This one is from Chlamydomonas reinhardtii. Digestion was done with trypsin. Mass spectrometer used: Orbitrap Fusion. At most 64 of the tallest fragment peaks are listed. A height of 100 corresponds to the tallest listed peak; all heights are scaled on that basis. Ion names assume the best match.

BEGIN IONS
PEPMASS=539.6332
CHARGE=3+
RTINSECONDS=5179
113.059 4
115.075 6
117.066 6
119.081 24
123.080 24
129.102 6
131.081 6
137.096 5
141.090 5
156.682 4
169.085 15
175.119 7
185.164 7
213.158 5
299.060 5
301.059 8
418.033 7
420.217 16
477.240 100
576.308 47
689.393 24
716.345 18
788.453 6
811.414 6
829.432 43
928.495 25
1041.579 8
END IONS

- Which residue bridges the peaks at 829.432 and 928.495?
  The observed gap, 99.063, agrees with the residue mass of valine (V), 99.068.

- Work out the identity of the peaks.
  175.119 y1 | 420.217 y4 | 477.240 y5 | 576.308 y6 | 689.393 y7 | 788.453 y8 | 716.345 b6 | 829.432 b7 | 928.495 b8 | 1041.579 b9 | 811.414 b7-H2O | 185.164 internal-IV-CO | 213.158 internal-IV

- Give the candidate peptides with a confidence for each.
  KTEIDEIVLVGGSTR
Probability correct: 99%

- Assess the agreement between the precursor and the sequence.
  Error -0.2 ppm vs. calculated m/z 539.6333.

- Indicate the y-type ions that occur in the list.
  y1, y4, y5, y6, y7 and y8.

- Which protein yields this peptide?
  Uncharacterized protein (CHLRE_02g080600v5, A0A2K3E0I1), residues 380 to 394 (shared; other genes: 1).